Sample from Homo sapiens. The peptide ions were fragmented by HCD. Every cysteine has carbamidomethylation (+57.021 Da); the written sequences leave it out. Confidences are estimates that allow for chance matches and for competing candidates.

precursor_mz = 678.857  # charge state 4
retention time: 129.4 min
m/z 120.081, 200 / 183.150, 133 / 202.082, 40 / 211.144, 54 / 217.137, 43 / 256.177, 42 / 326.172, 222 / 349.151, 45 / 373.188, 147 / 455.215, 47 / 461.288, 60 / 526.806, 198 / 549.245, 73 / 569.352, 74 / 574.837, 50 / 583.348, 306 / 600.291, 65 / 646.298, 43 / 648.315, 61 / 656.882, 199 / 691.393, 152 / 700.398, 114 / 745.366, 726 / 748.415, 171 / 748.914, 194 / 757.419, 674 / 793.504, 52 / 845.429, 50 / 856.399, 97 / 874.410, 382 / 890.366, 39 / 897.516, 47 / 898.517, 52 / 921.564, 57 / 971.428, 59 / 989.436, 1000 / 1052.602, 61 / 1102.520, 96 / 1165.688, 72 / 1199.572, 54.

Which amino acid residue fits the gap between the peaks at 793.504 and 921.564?
The spacing comes out at 128.060. That corresponds to glutamine (Q), residue mass 128.059.

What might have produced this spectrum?
VRKPVNVQMLFSNPLDEPVRDCV (very strong)

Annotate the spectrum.
549.245	y4
648.315	y5 +V
745.366	y6 +P
373.188	y6^2
874.410	y7 +E
989.436	y8 +D
1102.520	y9 +L
1199.572	y10 +P
600.291	y10^2
256.177	b2 +VR
793.504	b7
921.564	b8 +Q
461.288	b8^2
1052.602	b9 +M
526.806	b9^2
1165.688	b10 +L
583.348	b10^2
656.882	b11^2 +F
700.398	b12^2 +S
757.419	b13^2 +N
856.399	y7-H2O
971.428	y8-H2O
120.081	b2-NH3^2
574.837	b10-NH3^2
691.393	b12-H2O^2
748.415	b13-H2O^2
748.914	b13-NH3^2
183.150	PL-CO internal
202.082	SN internal
211.144	PL internal
326.172	PLD internal
349.151	FSN internal
455.215	PLDE internal

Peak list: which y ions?
y4, y5, y6, y7, y8, y9 and y10.

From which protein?
Protein-glutamine gamma-glutamyltransferase E (TGM3, Q08188), residues 607 to 629.

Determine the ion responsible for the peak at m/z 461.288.
At m/z 461.288 the ion is b8^2, which denotes the first 8 residues (VRKPVNVQ), charge 2+.

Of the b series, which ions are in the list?
b2, b7, b8, b9, b10, b11, b12 and b13.